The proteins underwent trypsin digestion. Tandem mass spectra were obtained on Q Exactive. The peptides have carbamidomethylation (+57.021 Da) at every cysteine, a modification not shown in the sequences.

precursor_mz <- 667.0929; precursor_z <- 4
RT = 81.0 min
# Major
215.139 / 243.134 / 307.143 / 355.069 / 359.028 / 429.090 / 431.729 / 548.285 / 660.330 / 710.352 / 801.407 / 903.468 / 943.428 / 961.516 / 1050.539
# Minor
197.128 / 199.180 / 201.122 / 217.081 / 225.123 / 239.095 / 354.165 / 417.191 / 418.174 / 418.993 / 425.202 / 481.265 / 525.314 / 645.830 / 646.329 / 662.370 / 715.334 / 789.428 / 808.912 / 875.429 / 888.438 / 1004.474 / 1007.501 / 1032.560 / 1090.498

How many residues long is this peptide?
The peptide is 24 residues long.

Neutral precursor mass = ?
2664.342 Da, found by subtracting 1.00728 from the m/z and multiplying the difference by 4.

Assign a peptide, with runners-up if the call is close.
GRTPLHEAVASGNEPVFNQLLQCK
Probability correct: 0.99

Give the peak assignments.
m/z 710.35: b14^2
m/z 431.73: b8^2
m/z 307.14: y2
m/z 961.52: b9
m/z 1050.54: y8
m/z 548.29: y4
m/z 903.47: y7
m/z 418.17: y3-NH3
m/z 525.31: b5
m/z 662.37: b6
m/z 417.19: y3-H2O
m/z 1032.56: b10
m/z 481.27: b9^2
m/z 789.43: y6
m/z 646.33: b13^2 13C
m/z 645.83: b13^2

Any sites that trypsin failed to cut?
1; cleavage was missed after R2.

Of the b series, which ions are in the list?
b5, b6, b8, b9, b10, b13 and b14.

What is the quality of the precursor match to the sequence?
The m/z calculates to 667.0933, so the error is -0.6 ppm.